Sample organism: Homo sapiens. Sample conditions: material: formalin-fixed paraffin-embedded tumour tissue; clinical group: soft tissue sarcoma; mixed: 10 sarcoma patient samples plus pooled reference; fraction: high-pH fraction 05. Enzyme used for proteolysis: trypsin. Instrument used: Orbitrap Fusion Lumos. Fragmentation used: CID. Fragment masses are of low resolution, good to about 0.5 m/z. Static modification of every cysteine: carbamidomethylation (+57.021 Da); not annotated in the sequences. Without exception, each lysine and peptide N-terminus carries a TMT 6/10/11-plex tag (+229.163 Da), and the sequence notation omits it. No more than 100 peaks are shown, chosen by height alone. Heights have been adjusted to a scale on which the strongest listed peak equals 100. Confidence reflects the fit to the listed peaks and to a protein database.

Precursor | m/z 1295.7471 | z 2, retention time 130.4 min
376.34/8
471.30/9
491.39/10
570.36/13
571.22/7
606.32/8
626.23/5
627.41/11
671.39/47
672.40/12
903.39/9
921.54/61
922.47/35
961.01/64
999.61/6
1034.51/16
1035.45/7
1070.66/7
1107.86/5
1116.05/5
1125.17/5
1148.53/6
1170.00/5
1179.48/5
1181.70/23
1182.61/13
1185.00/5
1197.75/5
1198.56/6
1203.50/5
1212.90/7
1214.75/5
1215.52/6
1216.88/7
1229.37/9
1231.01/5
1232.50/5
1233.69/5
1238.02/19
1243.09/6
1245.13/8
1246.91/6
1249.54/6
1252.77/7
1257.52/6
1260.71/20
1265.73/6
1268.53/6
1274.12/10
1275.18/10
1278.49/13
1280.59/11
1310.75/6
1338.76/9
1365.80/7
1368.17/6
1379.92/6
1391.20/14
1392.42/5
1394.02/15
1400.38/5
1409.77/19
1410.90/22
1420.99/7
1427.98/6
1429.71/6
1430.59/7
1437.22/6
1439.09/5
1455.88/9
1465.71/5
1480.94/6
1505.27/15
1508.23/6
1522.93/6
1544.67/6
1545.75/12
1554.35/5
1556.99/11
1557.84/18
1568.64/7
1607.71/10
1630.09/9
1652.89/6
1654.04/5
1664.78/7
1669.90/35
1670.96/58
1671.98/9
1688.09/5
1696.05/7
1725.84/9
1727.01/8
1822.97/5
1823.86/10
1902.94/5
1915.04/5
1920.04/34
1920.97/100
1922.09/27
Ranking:
  IQVTPPGFQLVFLPFADDK - 99%
Mods: only the fixed ones
Calculated mass: 2589.4612 Da
Backbone bonds with an ion: 13 of 18
Taxon: Homo sapiens
Assigned peaks:
mz,ion
376.34,y1
471.30,b2
491.39,y2
570.36,b3
606.32,y3
671.39,b4
672.40,b4 iso1
903.39,y6-H2O
921.54,y6
961.01,y15++
1034.51,y7
1035.45,y7 iso1
1181.70,y8
1182.61,y8 iso1
1197.75,b9
1280.59,y9
1310.75,b10
1409.77,b11
1556.99,b12
1652.89,b13-NH3
1654.04,b13-NH3 iso1
1669.90,b13
1725.84,y13
1727.01,y13 iso1
1822.97,y14
1902.94,y15-NH3
1920.04,y15